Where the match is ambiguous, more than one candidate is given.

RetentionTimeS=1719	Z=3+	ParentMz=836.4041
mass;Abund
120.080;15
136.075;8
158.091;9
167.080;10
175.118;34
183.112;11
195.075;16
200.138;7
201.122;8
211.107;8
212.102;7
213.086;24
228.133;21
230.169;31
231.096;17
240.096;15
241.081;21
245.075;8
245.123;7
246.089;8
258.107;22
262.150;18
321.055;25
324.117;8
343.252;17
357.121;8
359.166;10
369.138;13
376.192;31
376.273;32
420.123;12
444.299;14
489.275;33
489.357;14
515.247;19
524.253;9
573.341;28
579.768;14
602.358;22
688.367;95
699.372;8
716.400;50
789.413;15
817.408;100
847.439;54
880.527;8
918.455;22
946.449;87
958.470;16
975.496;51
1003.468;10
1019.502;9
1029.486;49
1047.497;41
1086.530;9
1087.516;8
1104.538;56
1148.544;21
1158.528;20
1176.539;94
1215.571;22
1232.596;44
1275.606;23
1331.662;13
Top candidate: (tmt)-LTEDEETEVQEQMNLLNSR
P(correct): 0.99
Formula: C100[13C]4H172N27[15N]O41S | Calculated monoisotopic mass: 2506.2060 Da | Precursor error: -6.2 ppm | Matched intensity: 82% | Cleavages seen: 18 of 18 | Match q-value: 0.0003 | Neutral mass: 2506.190 Da | Order taken from the database: none
Marked peaks:
817.408: b5
688.367: b4
1176.539: b8
946.449: b6
1104.538: y9
847.439: y7
975.496: y8
716.400: y6
1029.486: b7-H2O
1232.596: y10
1047.497: b7
175.118: y1
489.275: y4
230.169: whole tag
376.192: y3
573.341: b3
213.086: internal TE-H2O
1275.606: b9
1215.571: y10-NH3
258.107: internal QE
602.358: y5
918.455: a6
1148.544: a8
228.133: internal VQ
1158.528: b8-H2O
262.150: y2
343.252: b1
231.096: internal TE
958.470: y8-NH3
789.413: a5
240.096: internal QE-H2O
444.299: b2
1331.662: y11
359.166: y3-NH3
158.091: y1-NH3
1086.530: y9-H2O
1019.502: a7
245.075: internal ED
1087.516: y9-NH3
246.089: internal MN
699.372: y6-NH3
245.123: y2-NH3
200.138: internal VQ-CO

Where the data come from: They suggest casein labelled with tandem mass tags (TMT) and measured in four runs, possibly as a method or standard test. Digest: trypsin. Fragmented using HCD.